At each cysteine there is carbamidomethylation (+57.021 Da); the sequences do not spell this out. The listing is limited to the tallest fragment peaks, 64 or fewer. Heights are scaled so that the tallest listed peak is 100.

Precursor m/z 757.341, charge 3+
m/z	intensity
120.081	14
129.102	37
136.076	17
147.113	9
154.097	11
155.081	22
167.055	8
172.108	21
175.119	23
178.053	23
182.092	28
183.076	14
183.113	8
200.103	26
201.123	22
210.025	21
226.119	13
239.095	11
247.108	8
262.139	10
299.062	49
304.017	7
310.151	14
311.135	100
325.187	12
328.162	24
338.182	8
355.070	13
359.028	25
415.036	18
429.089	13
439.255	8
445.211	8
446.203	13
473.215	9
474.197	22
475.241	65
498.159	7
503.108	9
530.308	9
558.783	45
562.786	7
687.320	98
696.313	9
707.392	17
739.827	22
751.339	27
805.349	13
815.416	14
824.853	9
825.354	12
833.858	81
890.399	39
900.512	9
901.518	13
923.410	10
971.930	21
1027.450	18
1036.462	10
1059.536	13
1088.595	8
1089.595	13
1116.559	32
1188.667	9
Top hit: QAQYLGMSCDGPFKPDHYR
Confidence: 0.99
Modifications: only the fixed ones
Molecular formula: C99H144N28O30S2
Monoisotopic mass: 2269.0045 Da
Intensity explained: 65%
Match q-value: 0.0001
Protein: Adenosylhomocysteinase (AHCY, P23526)
Residues: 413-431
Residues the ladder does not order: Q1-A2, C9-D10, P12-F13, P15-D16
Assignments: 175.119 = y_1, 338.182 = y_2, 475.241 = y_3, 687.320 = y_5, 815.416 = y_6, 1059.536 = y_8, 1116.559 = y_9, 558.783 = y_9++, 696.313 = y_11++, 739.827 = y_12++, 805.349 = y_13++, 833.858 = y_14++, 890.399 = y_15++, 971.930 = y_16++, 200.103 = b_2, 328.162 = b_3, 824.853 = y_14-H2O++, 1027.450 = y_17-NH3++, 182.092 = b_2-H2O, 183.076 = b_2-NH3, 310.151 = b_3-H2O, 311.135 = b_3-NH3, 473.215 = b_4-H2O, 474.197 = b_4-NH3, 172.108 = a_2, 751.339 = precursor-H2O+++, 155.081 = int. GP, 120.081 = immonium F, 136.076 = immonium Y, 825.354 = y_14-H2O++ M+1

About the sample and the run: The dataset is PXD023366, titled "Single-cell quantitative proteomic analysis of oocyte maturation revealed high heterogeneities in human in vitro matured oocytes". The sample was taken from Homo sapiens. Proteolysis: trypsin. Instrument: Q Exactive HF, HCD.